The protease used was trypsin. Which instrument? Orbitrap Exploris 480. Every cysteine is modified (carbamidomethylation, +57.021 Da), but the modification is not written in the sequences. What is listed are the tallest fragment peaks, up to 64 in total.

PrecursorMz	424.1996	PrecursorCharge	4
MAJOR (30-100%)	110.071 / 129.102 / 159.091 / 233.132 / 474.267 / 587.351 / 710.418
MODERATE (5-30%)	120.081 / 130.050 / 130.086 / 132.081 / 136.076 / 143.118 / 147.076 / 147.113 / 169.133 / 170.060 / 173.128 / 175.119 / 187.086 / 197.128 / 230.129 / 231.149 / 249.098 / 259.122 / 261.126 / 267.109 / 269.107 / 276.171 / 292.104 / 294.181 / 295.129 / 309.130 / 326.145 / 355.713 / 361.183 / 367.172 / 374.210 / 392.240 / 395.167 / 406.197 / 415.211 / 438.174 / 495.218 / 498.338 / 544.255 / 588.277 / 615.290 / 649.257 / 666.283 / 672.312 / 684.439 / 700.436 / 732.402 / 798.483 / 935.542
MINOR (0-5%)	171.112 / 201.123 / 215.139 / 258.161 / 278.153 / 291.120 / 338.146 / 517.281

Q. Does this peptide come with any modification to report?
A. No reportable modification.

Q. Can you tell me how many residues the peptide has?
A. 15 residues in total.

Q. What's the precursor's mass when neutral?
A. 1692.769 Da [(m/z − 1.00728) × 4].

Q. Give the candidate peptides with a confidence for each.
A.
* AVGNHELDWGAEHMK (high)

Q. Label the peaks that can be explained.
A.
- imm(H), 110.071
- y1-H2O, 129.102
- y1-NH3, 130.086
- a2, 143.118
- y1, 147.113
- imm(W), 159.091
- b2, 171.112
- y2-NH3, 261.126
- y2, 278.153
- internal GNH, 309.130
- internal AEH, 338.146
- b7++, 361.183
- internal GAEH, 395.167
- y3, 415.211
- internal GNHE, 438.174
- internal HELD, 495.218
- y4, 544.255
- y5, 615.290
- y6, 672.312

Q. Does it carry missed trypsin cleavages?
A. No missed cleavages.

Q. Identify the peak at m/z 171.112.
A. The annotation at m/z 171.112 is b2, which stands for the first 2 residues (AV), charge 1+.

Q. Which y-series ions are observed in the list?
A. y1, y2, y3, y4, y5 and y6.